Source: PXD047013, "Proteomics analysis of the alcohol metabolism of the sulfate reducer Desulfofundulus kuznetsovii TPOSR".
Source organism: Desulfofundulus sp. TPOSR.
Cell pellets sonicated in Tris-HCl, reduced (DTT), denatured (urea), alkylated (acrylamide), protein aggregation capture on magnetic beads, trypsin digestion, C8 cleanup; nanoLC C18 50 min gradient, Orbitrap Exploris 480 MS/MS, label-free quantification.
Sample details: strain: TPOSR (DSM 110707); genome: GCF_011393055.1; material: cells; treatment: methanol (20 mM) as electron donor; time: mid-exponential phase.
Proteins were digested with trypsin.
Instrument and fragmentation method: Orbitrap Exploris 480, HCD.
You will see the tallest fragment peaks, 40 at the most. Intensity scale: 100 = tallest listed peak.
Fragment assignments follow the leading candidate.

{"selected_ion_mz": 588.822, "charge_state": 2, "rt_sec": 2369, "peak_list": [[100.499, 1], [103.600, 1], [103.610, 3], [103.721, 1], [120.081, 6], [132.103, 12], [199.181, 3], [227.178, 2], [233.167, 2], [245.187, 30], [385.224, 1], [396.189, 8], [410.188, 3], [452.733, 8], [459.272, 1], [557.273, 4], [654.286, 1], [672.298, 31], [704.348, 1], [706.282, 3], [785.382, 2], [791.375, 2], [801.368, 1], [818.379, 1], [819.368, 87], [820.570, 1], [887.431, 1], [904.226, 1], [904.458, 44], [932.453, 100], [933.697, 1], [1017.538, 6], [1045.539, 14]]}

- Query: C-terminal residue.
  That is leucine or isoleucine (L/I).

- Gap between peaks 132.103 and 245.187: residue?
  Between the peaks lies a gap of 113.084, matching leucine or isoleucine (L/I), for which the residue mass is 113.084.

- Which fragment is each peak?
  120.081 = imm. F | 132.103 = y1 | 227.178 = y2-H2O | 245.187 = y2 | 385.224 = b3 | 410.188 = b7 2+ | 557.273 = b5 | 654.286 = b6-H2O | 672.298 = b6 | 791.375 = a7 | 819.368 = b7 | 904.458 = a8 | 932.453 = b8 | 1017.538 = a9 | 1045.539 = b9

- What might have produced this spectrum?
  LDRGDDFILL
Certainty: 99%
Not ruled out: -

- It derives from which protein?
  NADPH-dependent 2,4-dienoyl-CoA reductase, sulfur reductase (SAMN02745219_01747, A0A1M6GIJ0, Desulfofundulus thermosubterraneus), residues 471 to 480.

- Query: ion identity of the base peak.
  m/z 932.453 = b8; the first 8 residues (LDRGDDFI), charge 1+.

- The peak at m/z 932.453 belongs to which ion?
  That peak, m/z 932.453, is b8: the first 8 residues (LDRGDDFI), charge 1+.

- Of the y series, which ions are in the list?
  y1 and y2.